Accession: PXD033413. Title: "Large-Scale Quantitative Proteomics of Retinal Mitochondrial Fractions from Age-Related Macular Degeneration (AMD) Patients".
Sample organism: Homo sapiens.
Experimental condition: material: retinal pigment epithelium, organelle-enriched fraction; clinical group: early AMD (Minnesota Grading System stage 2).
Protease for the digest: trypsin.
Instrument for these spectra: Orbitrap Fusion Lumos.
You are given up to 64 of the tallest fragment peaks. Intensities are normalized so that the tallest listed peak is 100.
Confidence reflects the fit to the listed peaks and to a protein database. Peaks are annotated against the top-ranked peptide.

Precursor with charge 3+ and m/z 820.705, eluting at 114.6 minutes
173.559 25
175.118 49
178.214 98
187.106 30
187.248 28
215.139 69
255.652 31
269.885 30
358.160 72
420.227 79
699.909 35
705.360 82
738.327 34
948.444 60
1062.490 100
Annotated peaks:
215.139: a2
358.160: b3
420.227: y3
705.360: y6
948.444: y8
1062.490: y9
Peptide: LEDVADMNYFTVNNEGEVC(cam)IK
Estimated probability: 0.90
PTMs: carbamidomethylation on C19
Elemental formula: C105H162N26O38S2
Bond coverage: 5 of 20
Residues the ladder does not order: L1-D3, V4-V12, N14-E15, G16-V18, C19-K21